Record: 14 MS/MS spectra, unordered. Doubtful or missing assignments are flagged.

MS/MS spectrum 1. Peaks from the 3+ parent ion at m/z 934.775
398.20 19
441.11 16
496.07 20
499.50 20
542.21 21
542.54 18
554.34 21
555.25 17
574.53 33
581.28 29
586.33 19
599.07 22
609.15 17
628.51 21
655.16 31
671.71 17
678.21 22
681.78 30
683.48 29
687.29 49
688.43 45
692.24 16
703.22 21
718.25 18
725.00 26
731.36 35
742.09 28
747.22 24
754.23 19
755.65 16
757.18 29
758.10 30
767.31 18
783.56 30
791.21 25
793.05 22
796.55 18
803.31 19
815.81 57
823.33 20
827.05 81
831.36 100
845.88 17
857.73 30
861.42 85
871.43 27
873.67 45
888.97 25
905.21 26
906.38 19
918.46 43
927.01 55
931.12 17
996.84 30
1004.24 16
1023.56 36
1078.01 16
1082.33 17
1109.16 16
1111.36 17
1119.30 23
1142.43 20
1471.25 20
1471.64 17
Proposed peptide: unknown
Measured neutral mass: 2801.303 Da

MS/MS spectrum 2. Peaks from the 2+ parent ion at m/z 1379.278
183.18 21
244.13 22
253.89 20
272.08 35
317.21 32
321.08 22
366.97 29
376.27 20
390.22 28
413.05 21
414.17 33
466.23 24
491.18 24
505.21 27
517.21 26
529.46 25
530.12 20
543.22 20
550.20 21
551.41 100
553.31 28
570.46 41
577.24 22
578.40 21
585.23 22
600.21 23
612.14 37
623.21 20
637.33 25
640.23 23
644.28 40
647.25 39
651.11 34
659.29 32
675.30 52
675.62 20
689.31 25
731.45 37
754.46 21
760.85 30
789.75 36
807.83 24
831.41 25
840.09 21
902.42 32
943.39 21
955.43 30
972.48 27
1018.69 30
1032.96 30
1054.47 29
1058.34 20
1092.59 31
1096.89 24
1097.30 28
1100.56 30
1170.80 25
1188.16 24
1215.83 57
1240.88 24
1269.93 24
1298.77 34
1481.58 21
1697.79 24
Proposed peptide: unassigned
Measured neutral mass: 2756.541 Da

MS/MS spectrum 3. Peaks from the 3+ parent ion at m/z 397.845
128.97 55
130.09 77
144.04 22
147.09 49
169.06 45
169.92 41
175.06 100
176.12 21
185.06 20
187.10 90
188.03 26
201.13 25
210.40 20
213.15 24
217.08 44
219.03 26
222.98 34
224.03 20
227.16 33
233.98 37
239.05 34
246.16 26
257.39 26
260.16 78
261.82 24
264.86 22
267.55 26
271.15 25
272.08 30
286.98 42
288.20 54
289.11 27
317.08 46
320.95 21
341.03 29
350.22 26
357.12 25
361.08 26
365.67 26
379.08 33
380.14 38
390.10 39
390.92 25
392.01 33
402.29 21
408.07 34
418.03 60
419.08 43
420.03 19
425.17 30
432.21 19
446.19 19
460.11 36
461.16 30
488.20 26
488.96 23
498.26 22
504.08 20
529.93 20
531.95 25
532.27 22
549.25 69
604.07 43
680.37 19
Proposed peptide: no confident match
Measured neutral mass: 1190.513 Da

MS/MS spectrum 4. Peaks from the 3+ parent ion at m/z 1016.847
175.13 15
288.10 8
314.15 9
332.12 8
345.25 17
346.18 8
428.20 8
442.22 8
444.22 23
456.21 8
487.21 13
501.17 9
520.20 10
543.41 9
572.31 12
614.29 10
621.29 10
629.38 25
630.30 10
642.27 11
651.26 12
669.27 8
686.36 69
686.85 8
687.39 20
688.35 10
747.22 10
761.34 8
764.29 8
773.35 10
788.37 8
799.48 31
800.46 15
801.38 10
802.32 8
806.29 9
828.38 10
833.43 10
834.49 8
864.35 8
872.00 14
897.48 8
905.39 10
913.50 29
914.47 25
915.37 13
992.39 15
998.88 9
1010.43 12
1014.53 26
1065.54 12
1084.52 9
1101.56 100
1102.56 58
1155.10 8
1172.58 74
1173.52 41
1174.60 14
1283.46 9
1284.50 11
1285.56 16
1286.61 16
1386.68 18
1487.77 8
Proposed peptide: unidentified
Measured neutral mass: 3047.519 Da

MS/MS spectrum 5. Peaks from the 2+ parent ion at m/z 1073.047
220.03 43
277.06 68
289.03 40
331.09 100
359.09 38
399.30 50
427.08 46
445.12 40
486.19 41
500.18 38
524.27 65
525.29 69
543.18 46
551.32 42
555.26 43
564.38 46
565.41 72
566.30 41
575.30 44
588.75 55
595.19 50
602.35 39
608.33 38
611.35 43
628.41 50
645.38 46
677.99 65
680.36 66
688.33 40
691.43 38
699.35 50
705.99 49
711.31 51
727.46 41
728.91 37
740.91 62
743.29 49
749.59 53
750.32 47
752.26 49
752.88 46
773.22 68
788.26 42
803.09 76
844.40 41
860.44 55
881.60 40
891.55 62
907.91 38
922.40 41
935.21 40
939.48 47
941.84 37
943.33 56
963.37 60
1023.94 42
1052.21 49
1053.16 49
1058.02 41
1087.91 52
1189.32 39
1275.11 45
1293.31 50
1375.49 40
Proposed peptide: no reliable match
Measured neutral mass: 2144.079 Da

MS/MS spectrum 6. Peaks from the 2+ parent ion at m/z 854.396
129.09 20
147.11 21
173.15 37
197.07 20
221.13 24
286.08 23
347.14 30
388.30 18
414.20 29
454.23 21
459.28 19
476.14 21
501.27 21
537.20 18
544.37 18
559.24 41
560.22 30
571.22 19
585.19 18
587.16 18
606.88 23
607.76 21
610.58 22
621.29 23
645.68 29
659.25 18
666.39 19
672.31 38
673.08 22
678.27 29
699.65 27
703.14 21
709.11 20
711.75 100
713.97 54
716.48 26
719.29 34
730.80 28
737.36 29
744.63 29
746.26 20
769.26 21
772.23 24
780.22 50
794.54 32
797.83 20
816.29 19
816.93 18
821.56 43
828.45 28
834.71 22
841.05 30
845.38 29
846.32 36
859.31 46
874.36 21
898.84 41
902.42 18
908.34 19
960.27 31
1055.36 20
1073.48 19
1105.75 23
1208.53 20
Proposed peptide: unknown
Measured neutral mass: 1706.777 Da

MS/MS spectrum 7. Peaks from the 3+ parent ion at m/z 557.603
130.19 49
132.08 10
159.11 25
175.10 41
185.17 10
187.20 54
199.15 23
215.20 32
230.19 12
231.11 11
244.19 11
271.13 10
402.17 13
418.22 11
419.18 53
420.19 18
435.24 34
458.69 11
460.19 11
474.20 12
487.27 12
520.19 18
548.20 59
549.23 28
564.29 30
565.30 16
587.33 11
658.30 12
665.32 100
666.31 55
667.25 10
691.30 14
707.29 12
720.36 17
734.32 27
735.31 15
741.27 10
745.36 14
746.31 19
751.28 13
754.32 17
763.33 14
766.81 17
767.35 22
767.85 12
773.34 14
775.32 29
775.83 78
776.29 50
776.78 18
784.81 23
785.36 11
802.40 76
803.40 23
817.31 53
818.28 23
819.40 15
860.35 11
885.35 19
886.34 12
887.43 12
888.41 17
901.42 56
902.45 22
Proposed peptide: unidentified
Measured neutral mass: 1669.787 Da

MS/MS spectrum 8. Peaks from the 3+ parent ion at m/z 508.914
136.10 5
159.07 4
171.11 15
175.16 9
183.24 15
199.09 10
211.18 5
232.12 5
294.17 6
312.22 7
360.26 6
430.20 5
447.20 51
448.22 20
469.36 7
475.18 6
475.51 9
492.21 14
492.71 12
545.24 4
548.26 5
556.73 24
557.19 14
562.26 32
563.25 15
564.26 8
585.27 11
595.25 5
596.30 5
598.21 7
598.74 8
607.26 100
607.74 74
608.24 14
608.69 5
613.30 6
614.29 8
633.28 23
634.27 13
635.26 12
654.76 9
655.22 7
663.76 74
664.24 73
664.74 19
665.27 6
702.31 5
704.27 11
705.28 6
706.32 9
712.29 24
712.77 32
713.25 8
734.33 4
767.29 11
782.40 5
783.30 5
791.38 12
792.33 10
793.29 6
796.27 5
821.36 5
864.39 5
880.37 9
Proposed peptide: not identified
Measured neutral mass: 1523.720 Da

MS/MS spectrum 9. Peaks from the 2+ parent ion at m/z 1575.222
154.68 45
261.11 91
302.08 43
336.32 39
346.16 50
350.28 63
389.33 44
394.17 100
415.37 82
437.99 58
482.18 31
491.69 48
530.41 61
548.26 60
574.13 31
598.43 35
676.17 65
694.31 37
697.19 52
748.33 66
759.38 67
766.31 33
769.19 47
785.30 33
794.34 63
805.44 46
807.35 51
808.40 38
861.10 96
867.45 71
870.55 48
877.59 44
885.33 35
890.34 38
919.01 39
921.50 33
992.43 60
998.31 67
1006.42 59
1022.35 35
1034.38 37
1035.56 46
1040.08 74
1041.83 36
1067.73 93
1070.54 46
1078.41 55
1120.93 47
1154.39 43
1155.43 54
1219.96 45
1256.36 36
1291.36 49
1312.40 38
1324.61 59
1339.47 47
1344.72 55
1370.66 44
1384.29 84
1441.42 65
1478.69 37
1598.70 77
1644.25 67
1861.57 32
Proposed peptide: no reliable match
Measured neutral mass: 3148.429 Da

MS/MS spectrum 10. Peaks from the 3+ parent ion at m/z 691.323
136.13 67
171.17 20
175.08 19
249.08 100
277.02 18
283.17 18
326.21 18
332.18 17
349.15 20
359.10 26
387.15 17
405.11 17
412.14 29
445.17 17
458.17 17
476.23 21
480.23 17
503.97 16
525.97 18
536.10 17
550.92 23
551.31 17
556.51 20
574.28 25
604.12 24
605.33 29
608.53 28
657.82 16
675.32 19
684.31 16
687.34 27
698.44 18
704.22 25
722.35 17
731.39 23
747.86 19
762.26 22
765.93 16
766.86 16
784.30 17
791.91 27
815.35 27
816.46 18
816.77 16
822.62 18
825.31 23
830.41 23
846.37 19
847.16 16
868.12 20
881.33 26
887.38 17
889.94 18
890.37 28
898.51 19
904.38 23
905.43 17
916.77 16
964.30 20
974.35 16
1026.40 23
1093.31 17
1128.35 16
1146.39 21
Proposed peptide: not identified
Measured neutral mass: 2070.947 Da

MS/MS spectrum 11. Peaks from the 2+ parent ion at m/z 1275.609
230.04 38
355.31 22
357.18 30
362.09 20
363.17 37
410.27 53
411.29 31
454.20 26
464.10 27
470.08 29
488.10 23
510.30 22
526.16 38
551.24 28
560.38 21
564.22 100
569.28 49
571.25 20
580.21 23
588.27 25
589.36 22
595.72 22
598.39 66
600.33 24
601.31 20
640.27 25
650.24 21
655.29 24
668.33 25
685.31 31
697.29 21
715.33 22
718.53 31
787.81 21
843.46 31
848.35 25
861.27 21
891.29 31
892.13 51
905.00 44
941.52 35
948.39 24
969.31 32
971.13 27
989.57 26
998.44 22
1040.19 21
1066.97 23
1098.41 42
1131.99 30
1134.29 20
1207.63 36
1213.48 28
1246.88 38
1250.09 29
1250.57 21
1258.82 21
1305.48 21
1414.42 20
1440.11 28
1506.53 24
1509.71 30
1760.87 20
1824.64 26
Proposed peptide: unknown
Measured neutral mass: 2549.203 Da

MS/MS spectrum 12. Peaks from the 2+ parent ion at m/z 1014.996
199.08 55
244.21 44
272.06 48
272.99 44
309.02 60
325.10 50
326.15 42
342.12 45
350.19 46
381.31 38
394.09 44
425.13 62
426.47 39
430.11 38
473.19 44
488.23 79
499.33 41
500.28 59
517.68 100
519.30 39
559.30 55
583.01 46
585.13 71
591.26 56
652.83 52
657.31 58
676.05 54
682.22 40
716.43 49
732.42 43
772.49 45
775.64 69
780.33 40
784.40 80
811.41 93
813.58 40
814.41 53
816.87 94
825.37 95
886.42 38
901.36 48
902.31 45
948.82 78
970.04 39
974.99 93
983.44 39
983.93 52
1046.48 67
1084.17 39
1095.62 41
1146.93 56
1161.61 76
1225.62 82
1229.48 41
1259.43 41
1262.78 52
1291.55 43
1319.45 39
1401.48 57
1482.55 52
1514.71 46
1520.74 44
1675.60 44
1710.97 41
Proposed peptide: unassigned
Measured neutral mass: 2027.977 Da

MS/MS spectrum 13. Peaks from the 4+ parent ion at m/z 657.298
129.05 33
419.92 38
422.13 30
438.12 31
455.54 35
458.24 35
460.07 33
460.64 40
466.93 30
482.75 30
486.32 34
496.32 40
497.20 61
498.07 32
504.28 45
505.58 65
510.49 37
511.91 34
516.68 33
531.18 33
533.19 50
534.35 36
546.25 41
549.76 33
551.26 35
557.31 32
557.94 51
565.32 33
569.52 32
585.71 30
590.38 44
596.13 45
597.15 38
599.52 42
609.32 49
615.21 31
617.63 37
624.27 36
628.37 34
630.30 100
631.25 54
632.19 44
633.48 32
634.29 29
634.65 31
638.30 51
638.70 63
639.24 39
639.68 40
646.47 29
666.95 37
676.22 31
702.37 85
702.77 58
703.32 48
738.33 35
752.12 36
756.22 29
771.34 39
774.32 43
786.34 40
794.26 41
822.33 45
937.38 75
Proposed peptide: no reliable match
Measured neutral mass: 2625.163 Da

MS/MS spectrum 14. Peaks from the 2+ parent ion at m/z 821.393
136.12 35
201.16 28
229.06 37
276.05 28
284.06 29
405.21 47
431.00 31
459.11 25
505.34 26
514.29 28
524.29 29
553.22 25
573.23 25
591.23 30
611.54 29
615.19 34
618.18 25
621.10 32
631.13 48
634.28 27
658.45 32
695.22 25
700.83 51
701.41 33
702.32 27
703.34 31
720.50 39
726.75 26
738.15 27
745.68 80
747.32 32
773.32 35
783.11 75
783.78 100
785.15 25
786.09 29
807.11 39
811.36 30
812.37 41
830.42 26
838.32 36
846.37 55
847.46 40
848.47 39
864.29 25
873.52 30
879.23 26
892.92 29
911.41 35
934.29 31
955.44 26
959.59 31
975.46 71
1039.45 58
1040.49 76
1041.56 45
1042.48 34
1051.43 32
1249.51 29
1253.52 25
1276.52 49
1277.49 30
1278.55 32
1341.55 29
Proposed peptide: STISDVEVINDM[+15.9949]FR
Assignment confidence: 35%
Alternatives: n/a
Measured neutral mass: 1640.771 Da
Peak assignments: {"1040.49": "b10-H2O", "1039.45": "y8", "1041.56": "b10-H2O M+1", "812.37": "parent-H2O^2", "811.36": "y6", "284.06": "b3-H2O", "1253.52": "y10"}

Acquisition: Taxon: Trichodesmium erythraeum IMS101. Sample conditions: strain: IMS101. The peptides come from proteins digested with trypsin. Data acquired on Orbitrap Fusion. Fragment tolerance: 0.5 m/z.